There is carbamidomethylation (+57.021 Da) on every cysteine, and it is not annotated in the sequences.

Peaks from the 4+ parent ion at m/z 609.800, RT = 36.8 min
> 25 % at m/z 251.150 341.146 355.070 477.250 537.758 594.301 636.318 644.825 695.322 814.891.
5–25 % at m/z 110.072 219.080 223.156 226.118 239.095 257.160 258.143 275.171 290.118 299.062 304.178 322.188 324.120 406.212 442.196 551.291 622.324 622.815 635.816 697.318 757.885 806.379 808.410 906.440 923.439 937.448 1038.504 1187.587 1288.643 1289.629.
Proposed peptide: HLATQANNSHITPQDLSMAMQK (confidence 0.99)
Modified residues: none; Molecular formula: C101H166N32O34S2; Theoretical neutral mass: 2435.1686 Da; Matched intensity: 80%; Cleavages seen: 14 of 21; Source protein: Nucleoporin p58/p45 (NUP58, Q9BVL2); Location: 370-391; Measured neutral mass: 2435.171 Da; Residues the ladder does not order: H1-L2, T4-Q5, N7-S9, P13-Q14, S17-M18, Q21-K22
Peak annotations: immonium H 110.07; internal-SM 219.08; a2+ 223.16; internal-PQ 226.12; b2+ 251.15; y2-H2O+ 257.16; y2-NH3+ 258.14; y2+ 275.17; internal-SMA 290.12; b3-H2O+ 304.18; b3+ 322.19; internal-PQD 341.15; y3+ 406.21; internal-TPQD 442.20; y4+ 477.25; b10++ 537.76; b5+ 551.29; b11++ 594.30; b6+ 622.32; b12-H2O++ 635.82; b12-NH3++ 636.32; b12++ 644.83; y6+ 695.32; b15-NH3++ 806.38; y7+ 808.41; b15++ 814.89; b17-NH3++ 906.44; y8+ 923.44; b9+ 937.45; b11+ 1187.59; b12+ 1288.64

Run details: Derived from Homo sapiens. Note that fragmentation was by HCD.